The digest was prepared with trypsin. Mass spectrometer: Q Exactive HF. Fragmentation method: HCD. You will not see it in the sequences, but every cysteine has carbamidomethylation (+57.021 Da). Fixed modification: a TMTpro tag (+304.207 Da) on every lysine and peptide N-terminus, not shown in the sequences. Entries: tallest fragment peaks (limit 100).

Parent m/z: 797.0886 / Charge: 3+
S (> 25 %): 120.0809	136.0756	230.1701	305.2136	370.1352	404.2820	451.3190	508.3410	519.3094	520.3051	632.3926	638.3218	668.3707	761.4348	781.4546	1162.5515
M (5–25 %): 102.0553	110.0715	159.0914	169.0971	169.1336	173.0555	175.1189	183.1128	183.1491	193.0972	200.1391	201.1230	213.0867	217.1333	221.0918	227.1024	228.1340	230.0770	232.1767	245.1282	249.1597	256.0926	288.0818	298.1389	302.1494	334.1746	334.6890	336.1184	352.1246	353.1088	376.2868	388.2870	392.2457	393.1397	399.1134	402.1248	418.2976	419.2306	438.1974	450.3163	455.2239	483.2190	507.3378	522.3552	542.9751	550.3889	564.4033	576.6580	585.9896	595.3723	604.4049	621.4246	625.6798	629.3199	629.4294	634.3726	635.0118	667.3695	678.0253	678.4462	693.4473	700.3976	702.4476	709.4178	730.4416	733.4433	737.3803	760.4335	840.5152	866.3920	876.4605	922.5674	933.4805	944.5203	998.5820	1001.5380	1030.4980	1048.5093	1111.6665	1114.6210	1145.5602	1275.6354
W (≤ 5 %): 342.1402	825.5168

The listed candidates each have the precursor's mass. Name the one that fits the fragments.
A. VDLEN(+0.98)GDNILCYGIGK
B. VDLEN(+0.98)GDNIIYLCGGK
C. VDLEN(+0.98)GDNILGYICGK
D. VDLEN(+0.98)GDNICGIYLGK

C, sequence VDLEN(+0.98)GDNILGYICGK.

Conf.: confident, 99%
What each peak is: 451.3190 [y1], 508.3410 [y2], 668.3707 [y3], 334.6890 [y3²⁺], 781.4546 [y4], 944.5203 [y5], 1001.5380 [y6], 1114.6210 [y7], 404.2820 [b1], 519.3094 [b2], 632.3926 [b3], 761.4348 [b4], 876.4605 [b5], 933.4805 [b6], 1048.5093 [b7], 1162.5515 [b8], 1275.6354 [b9], 1030.4980 [b7-H2O], 376.2868 [a1], 733.4433 [a4], 173.0555 [int N(+0.98)G], 193.0972 [int GY-CO], 200.1391 [int NI-CO], 221.0918 [int GY], 228.1340 [int NI], 230.0770 [int DN], 288.0818 [int N(+0.98)GD], 334.1746 [int LGY], 402.1248 [int N(+0.98)GDN], 102.0553 [E immonium], 136.0756 [Y immonium], 305.2136 [tag ion]